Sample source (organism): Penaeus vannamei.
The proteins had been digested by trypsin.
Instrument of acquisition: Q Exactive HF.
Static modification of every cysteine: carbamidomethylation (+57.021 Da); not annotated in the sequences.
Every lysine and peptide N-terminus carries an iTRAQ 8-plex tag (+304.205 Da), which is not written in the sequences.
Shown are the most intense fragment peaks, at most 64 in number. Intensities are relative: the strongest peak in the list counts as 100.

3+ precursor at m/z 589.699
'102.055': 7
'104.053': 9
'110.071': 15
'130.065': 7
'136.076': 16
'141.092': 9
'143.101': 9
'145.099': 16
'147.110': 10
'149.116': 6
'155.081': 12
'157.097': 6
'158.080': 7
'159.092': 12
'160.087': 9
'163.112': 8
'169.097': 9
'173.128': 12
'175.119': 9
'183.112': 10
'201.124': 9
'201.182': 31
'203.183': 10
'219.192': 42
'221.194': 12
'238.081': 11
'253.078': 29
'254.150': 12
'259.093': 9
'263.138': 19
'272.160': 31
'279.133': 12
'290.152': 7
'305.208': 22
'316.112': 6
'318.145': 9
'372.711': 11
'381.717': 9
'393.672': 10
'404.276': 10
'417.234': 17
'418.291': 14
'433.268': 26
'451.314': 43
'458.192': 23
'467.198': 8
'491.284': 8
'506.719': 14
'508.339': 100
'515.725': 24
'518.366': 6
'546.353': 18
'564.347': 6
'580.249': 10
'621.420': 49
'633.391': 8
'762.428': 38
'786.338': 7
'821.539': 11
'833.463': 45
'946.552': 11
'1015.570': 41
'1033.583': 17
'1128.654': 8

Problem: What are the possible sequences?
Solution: QLSEAISIIGK
Certainty: 0.99

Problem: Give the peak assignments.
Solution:
m/z 451.314: y1
m/z 508.339: y2
m/z 621.420: y3
m/z 821.539: y5
m/z 433.268: b1
m/z 546.353: b2
m/z 633.391: b3
m/z 762.428: b4
m/z 833.463: b5
m/z 946.552: b6
m/z 1033.583: b7
m/z 1015.570: b7-H2O
m/z 1128.654: b8-H2O
m/z 518.366: a2
m/z 254.150: int AIS-H2O
m/z 272.160: int AIS
m/z 102.055: immonium E